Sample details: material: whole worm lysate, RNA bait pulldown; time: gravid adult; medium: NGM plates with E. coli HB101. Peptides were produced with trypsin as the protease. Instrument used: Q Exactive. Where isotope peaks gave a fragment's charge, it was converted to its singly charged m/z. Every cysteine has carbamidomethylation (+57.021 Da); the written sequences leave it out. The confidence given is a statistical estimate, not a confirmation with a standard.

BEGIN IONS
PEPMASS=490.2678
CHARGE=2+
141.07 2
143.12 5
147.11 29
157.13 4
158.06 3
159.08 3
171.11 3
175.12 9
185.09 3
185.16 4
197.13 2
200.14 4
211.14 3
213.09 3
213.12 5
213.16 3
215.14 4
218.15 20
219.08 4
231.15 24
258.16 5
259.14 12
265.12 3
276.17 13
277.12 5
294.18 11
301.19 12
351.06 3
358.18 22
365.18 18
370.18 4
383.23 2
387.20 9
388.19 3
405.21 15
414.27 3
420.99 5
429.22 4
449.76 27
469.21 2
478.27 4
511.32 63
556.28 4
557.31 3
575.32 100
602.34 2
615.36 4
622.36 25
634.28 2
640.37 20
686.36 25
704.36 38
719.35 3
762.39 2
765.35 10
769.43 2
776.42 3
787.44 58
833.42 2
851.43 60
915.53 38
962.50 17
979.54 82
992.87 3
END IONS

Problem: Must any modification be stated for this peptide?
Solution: Yes, specifically oxidation on M6.

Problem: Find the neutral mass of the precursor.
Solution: From (m/z − 1.00728) × 2 we get 978.521 Da.

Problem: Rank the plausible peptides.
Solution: KFEPLM[Oxidation]AK (firm)

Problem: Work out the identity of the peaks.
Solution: {"y1": 147.11, "y2": 218.15, "y3": 365.18, "y4": 478.27, "y5": 575.32, "y6": 704.36, "y7": 851.43, "b2": 276.17, "b3": 405.21, "b5": 615.36, "b6": 762.39, "b7": 833.42, "y2-H2O": 200.14, "y3-CH4SO": 301.19, "y4-CH4SO": 414.27, "y5-CH4SO": 511.32, "y6-CH4SO": 640.37, "y6-H2O": 686.36, "y7-CH4SO": 787.44, "b2-H2O": 258.16, "b2-NH3": 259.14, "b3-H2O": 387.20, "b3-NH3": 388.19, "internal-PL": 211.14, "internal-M[Oxidation]A": 219.08, "internal-FE": 277.12, "internal-PLM[Oxidation]": 358.18, "internal-PLM[Oxidation]A": 429.22}

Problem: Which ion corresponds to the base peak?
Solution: Peak at m/z 575.32, assigned y5: the last 5 residues (PLMAK), charge 1+.

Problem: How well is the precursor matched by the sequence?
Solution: The m/z should be 490.2677 in theory, so the error is +0.2 ppm.

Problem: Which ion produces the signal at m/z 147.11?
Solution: The signal at m/z 147.11 is annotated y1: the last residue (K), charge 1+.

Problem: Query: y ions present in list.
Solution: y1, y2, y3, y4, y5, y6 and y7.